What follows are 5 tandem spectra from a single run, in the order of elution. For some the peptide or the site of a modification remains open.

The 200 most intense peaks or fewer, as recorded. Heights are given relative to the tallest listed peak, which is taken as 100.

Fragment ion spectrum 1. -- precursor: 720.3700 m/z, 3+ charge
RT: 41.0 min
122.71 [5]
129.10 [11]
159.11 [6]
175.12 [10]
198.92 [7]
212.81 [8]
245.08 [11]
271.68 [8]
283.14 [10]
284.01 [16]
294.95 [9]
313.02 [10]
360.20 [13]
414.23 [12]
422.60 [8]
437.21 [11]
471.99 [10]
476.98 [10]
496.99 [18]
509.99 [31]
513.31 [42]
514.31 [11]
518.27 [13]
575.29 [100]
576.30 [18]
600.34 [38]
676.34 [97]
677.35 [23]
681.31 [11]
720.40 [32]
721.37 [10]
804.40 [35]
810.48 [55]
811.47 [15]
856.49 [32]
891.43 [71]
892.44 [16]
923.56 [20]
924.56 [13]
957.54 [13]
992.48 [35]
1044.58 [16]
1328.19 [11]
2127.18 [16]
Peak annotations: 175.12 y1, 360.20 y3, 518.27 y5, 575.29 y6, 676.34 y7, 804.40 y8, 891.43 y9, 992.48 y10, 414.23 b3, 513.31 b4, 600.34 b5, 810.48 b7, 923.56 b8, 437.21 y9-H2O++, 283.14 b2-H2O, 245.08 internal DE, 514.31 b4 isotope, 576.30 y6 isotope, 892.44 y9 isotope, 924.56 b8 isotope
Leading candidate: [Carbamyl]-EKIVSPLIDETSQTGGTGQR
Match confidence: firm, 99%

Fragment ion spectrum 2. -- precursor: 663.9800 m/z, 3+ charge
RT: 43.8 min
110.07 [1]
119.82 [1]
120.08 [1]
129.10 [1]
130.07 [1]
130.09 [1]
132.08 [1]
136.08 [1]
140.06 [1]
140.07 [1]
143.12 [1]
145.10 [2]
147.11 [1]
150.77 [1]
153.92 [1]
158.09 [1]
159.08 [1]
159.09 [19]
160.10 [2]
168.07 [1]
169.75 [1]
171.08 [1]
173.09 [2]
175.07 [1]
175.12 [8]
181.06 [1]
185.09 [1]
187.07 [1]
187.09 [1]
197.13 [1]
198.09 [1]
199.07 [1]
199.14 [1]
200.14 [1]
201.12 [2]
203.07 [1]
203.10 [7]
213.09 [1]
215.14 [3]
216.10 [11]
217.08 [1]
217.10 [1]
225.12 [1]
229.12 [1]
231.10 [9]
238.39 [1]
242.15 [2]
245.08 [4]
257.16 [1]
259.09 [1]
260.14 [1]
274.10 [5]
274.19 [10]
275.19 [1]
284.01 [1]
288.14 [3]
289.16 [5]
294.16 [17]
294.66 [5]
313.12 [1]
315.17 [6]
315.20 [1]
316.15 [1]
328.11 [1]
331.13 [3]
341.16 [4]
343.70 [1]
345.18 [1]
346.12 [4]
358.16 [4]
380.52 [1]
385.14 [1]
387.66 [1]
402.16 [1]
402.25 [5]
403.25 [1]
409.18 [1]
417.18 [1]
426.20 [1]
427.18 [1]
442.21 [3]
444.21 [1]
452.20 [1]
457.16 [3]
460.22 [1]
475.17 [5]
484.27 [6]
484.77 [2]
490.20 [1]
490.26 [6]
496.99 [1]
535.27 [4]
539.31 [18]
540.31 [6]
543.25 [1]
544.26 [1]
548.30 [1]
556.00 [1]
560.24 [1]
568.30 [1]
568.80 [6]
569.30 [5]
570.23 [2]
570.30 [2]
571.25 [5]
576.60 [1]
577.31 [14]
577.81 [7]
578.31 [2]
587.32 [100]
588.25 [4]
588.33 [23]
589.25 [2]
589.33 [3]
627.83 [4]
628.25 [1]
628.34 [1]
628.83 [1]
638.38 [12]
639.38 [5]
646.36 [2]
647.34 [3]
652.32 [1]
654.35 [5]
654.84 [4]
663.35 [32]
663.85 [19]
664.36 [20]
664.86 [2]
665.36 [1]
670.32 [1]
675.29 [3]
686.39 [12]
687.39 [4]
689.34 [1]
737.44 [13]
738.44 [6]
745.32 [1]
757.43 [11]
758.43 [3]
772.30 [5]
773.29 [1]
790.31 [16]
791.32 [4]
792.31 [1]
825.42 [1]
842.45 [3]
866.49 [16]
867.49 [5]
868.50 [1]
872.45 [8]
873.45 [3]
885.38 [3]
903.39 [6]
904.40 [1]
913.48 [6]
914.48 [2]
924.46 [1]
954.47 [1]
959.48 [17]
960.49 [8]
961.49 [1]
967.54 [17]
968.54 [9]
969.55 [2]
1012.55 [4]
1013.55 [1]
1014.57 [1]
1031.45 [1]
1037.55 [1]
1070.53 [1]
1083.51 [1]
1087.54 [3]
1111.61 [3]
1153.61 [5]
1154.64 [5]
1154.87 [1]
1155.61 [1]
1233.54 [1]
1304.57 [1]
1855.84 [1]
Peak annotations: 175.12 y1, 274.19 y2, 490.26 y4, 587.32 y5, 294.16 y5++, 686.39 y6, 343.70 y6++, 757.43 y7, 872.45 y8, 959.48 y9, 1087.54 y10, 231.10 b2, 346.12 b3, 475.17 b4, 588.25 b5, 675.29 b6, 790.31 b7, 903.39 b8, 1031.45 b9, 1304.57 b12, 158.09 y1-NH3, 257.16 y2-NH3, 1070.53 y10-NH3, 535.27 y10-H2O++, 213.09 b2-H2O, 328.11 b3-H2O, 457.16 b4-H2O, 772.30 b7-H2O, 885.38 b8-H2O, 203.10 a2, 175.07 internal SD-CO, 185.09 internal PS, 187.07 internal DA, 197.13 internal VP, 198.09 internal QS-H2O, 199.07 internal SE-H2O, 201.12 internal LS, 203.07 internal SD, 216.10 internal QS, 217.08 internal SE, 229.12 internal DI, 242.15 internal IQ, 245.08 internal ED, 274.10 internal SDA, 313.12 internal QSD-H2O, 316.15 internal LSD, 331.13 internal QSD, 358.16 internal DEL, 402.16 internal QSDA, 444.21 internal SDIQ, 217.10 internal QS isotope, 275.19 y2 isotope, 294.66 y5++ isotope, 588.33 y5 isotope, 589.25 b5 isotope, 589.33 y5 2nd isotope, 687.39 y6 isotope, 758.43 y7 isotope, 791.32 b7 isotope, 873.45 y8 isotope, 904.40 b8 isotope, 960.49 y9 isotope, 961.49 y9 2nd isotope
Leading candidate: TEDELSDIQSDAVPSEVR
Match confidence: firm, 99%

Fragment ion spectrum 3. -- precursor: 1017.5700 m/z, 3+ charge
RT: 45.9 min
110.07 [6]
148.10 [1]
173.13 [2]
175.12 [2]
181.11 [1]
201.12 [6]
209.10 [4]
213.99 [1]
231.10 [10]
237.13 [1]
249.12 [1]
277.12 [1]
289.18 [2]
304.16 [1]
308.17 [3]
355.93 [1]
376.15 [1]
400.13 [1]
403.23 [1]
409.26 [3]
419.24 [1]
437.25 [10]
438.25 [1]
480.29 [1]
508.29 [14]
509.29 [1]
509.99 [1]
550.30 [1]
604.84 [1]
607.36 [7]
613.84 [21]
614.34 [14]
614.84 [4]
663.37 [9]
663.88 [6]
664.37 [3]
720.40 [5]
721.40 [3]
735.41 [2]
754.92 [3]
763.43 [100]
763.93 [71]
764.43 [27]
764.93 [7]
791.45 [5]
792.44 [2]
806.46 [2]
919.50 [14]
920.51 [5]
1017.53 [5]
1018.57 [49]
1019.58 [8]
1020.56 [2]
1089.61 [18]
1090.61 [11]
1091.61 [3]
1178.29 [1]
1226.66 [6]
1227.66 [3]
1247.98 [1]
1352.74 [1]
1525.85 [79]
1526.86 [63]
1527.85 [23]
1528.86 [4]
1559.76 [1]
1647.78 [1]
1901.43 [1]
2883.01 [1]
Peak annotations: 175.12 y1, 304.16 y2, 403.23 y3, 550.30 y4, 663.37 y5, 720.40 y6, 791.45 y7, 919.50 y8, 1089.61 y10, 1226.66 y11, 613.84 y11++, 1525.85 b12, 763.43 b12++, 604.84 y11-H2O++, 1352.74 b11-NH3, 754.92 b12-NH3++, 173.13 internal SI-CO, 181.11 internal HA-CO, 201.12 internal SI, 209.10 internal HA, 237.13 internal VH, 308.17 internal VHA, 437.25 internal SIVH, 110.07 immonium H, 438.25 internal SIVH isotope, 614.34 y11++ isotope, 614.84 y11++ 2nd isotope, 664.37 y5 isotope, 721.40 y6 isotope, 763.93 b12++ isotope, 764.43 b12++ 2nd isotope, 764.93 b12++ 3rd isotope, 920.51 y8 isotope, 1090.61 y10 isotope, 1091.61 y10 2nd isotope, 1227.66 y11 isotope, 1526.86 b12 isotope, 1527.85 b12 2nd isotope, 1528.86 b12 3rd isotope
Leading candidate: [Acetyl]-KGRRAEEKPKFRSIVHAVQAGIFVER
Match confidence: good, 90%

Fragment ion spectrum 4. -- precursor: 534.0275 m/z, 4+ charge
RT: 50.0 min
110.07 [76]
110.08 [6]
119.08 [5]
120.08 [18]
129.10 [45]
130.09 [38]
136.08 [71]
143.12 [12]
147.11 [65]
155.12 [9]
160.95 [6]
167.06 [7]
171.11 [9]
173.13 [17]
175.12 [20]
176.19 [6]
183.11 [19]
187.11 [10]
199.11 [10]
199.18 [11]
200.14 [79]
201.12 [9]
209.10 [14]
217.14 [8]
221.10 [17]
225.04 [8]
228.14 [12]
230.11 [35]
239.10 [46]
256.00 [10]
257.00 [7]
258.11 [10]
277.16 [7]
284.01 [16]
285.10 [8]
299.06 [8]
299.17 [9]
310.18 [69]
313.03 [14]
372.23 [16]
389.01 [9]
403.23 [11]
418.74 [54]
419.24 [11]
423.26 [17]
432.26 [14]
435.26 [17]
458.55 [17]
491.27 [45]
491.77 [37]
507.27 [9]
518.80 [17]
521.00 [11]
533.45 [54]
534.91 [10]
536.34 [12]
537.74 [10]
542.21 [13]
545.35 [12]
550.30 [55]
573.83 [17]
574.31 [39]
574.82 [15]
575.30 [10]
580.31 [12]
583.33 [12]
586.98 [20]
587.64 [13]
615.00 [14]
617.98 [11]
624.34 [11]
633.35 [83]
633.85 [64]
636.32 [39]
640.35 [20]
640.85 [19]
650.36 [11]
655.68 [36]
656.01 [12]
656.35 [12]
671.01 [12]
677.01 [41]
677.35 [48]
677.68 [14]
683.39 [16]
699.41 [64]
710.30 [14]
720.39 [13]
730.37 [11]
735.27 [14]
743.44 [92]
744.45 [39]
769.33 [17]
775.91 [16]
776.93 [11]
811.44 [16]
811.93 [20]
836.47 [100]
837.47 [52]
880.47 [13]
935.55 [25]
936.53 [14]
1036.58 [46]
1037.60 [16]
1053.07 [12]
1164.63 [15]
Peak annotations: 147.11 y1, 310.18 y2, 423.26 y3, 536.34 y4, 699.41 y5, 836.47 y6, 418.74 y6++, 935.55 y7, 1036.58 y8, 518.80 y8++, 633.35 y10++, 775.91 y13++, 811.44 y14++, 586.98 y15+++, 228.14 b2, 769.33 b7, 129.10 y1-H2O, 130.09 y1-NH3, 573.83 y9-H2O++, 574.31 y9-NH3++, 624.34 y10-H2O++, 200.14 a2, 173.13 internal VT-CO, 183.11 internal VT-H2O, 201.12 internal VT, 209.10 internal HA, 230.11 internal TQ, 258.11 internal AAD, 277.16 internal YL, 285.10 internal M[Oxidation]H, 110.07 immonium H, 136.08 immonium Y, 419.24 y6++ isotope, 574.82 y9-NH3++ isotope, 633.85 y10++ isotope, 811.93 y14++ isotope, 837.47 y6 isotope
Leading candidate: NLM[Oxidation]HAADVTQTVHYLLYK
Match confidence: firm, 99%

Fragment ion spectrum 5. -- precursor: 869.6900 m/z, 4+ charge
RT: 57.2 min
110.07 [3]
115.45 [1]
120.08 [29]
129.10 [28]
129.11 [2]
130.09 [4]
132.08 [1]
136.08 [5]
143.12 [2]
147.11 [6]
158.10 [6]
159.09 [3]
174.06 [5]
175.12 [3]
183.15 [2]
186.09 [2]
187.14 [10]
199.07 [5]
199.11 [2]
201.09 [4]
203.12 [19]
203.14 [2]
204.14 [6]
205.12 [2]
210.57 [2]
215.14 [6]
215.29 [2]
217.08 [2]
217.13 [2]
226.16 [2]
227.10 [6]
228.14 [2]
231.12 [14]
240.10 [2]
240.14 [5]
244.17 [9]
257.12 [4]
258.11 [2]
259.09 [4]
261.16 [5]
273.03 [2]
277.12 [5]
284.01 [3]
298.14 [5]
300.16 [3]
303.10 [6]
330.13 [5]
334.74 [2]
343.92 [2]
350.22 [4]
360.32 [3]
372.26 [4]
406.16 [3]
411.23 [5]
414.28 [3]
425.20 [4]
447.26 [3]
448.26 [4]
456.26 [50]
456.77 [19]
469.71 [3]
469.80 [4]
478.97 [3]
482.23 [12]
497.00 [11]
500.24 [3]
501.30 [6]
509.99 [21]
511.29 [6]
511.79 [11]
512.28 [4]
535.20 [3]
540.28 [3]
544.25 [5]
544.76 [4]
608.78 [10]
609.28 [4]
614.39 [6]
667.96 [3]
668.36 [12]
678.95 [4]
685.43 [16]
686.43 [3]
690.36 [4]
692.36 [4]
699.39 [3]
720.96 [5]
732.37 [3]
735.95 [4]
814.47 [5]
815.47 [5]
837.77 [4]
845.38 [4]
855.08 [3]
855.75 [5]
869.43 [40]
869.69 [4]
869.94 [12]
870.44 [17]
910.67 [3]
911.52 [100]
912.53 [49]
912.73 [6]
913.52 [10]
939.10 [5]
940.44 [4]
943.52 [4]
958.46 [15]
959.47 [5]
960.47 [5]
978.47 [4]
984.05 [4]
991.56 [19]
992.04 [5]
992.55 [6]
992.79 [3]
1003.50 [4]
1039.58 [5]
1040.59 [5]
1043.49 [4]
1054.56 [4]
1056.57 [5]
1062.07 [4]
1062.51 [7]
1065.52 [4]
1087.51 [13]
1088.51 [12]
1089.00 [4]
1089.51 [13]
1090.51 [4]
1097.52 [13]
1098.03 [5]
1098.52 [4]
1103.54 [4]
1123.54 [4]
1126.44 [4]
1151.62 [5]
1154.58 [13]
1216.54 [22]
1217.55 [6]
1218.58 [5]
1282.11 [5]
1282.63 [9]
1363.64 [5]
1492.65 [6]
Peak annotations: 147.11 y1, 244.17 y2, 372.26 y3, 501.30 y4, 614.39 y5, 685.43 y6, 814.47 y7, 911.52 y8, 456.26 y8++, 1039.58 y9, 231.12 b2, 855.75 b22+++, 129.10 y1-H2O, 130.09 y1-NH3, 226.16 y2-H2O, 447.26 y8-H2O++, 511.29 y9-H2O++, 511.79 y9-NH3++, 1089.51 b19-H2O++, 203.12 a2, 869.69 p++++, 298.14 internal PEA, 411.23 internal PEAI, 414.28 internal KTAL, 668.36 internal PEAIEK, 110.07 immonium H, 120.08 immonium F, 456.77 y8++ isotope, 512.28 y9-NH3++ isotope, 686.43 y6 isotope, 869.94 p++++ isotope, 912.53 y8 isotope, 1040.59 y9 isotope
Leading candidate: VMATDMSC[Carbamidomethyl]HFQQIKAM[Oxidation]KTALQQPEAIEKPK
Match confidence: tentative, 55%
Alternatives: VMATDM[Oxidation]SC[Carbamidomethyl]HFQQIKAMKTALQQPEAIEKPK [speculative, 35%]
The doubt is over which residue is modified.

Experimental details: The sample derives from Homo sapiens. The peptide ions were fragmented by HCD.